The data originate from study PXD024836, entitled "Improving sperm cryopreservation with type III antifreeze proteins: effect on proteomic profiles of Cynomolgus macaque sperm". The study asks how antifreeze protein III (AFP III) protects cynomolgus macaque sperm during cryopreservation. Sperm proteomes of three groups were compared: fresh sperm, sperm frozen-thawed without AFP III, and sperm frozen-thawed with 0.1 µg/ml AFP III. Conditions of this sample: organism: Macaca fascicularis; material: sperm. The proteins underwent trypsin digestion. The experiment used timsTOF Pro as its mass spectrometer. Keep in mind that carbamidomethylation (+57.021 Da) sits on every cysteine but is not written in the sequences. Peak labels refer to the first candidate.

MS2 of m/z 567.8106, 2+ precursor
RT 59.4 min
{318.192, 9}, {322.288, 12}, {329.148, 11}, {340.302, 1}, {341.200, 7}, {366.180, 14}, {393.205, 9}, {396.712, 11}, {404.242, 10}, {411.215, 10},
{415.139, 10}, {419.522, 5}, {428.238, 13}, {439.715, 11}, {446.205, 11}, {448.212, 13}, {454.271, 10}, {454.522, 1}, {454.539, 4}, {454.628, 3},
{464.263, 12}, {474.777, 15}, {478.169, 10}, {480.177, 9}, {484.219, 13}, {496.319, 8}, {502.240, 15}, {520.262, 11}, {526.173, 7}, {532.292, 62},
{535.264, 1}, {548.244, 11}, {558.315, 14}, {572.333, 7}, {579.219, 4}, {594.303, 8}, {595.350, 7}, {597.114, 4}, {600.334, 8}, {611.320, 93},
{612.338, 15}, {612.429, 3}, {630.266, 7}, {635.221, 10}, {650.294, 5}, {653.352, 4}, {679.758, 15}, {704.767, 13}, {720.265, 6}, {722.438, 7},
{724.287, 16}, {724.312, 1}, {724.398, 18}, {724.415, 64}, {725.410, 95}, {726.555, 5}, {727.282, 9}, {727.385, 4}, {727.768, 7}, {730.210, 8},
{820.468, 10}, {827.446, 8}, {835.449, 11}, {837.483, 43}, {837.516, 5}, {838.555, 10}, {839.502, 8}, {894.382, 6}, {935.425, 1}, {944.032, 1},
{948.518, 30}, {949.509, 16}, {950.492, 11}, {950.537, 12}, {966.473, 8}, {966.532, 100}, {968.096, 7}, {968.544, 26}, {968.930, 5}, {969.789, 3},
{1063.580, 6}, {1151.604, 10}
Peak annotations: [(464.263, "y(4)"), (611.320, "y(5)"), (724.415, "y(6)"), (837.483, "y(7)"), (966.532, "y(8)"), (1063.580, "y(9)"), (532.292, "y(9)++"), (411.215, "b(4)"), (594.303, "y(5)-NH3"), (820.468, "y(7)-NH3"), (948.518, "y(8)-H2O"), (949.509, "y(8)-NH3"), (393.205, "b(4)-H2O"), (653.352, "b(6)-H2O"), (600.334, "int. PELLF")]
Putative peptide: APELLFFAAR
Reliability: secure, 99%
Alternatives: none close
Theoretical neutral mass: 1133.6233 Da
Mass error: -14.7 ppm
Intensity explained: 42%
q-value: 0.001
Stretches of unproven order: F7-R10